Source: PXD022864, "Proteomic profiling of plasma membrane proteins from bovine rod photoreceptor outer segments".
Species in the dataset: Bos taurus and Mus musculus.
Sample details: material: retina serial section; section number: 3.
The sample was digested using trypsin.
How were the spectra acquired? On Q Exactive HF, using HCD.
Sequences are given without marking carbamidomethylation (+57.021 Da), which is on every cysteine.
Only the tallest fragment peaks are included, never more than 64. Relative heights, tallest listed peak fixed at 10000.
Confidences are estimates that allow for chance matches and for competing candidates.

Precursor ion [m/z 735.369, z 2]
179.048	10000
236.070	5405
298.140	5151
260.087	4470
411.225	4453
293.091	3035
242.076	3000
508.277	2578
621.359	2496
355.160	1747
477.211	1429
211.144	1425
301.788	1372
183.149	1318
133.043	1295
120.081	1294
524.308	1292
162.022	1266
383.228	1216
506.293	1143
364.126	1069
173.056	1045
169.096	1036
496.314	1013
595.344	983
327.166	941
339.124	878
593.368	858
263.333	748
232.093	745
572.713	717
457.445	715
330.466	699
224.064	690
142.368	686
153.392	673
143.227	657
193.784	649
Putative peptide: DGSIPLPAEILAGGC
Assignment confidence: 99%
Modifications: only the fixed ones | Chemical formula: C63H104N16O22S | Monoisotopic mass: 1468.7232 Da | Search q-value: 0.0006 | Source protein: Electrogenic aspartate/glutamate antiporter SLC25A12, mitochondrial (Slc25a12, Q8BH59) | Specificity: one end was not made by the enzyme | Order taken from the database: D1-G2, I4-I10
Annotated peaks: {"C(cam) immonium": 133.04, "int PA": 169.10, "b2": 173.06, "y1": 179.05, "int IP-CO": 183.15, "int IP": 211.14, "a3": 232.09, "y2": 236.07, "b3-H2O": 242.08, "b3": 260.09, "y3": 293.09, "int PAE": 298.14, "b4-H2O": 355.16, "y4": 364.13, "int LPAE": 411.23, "y5": 477.21, "int PLPAE": 508.28, "int PAEIL": 524.31, "int PAEILA": 595.34, "int PLPAEI": 621.36}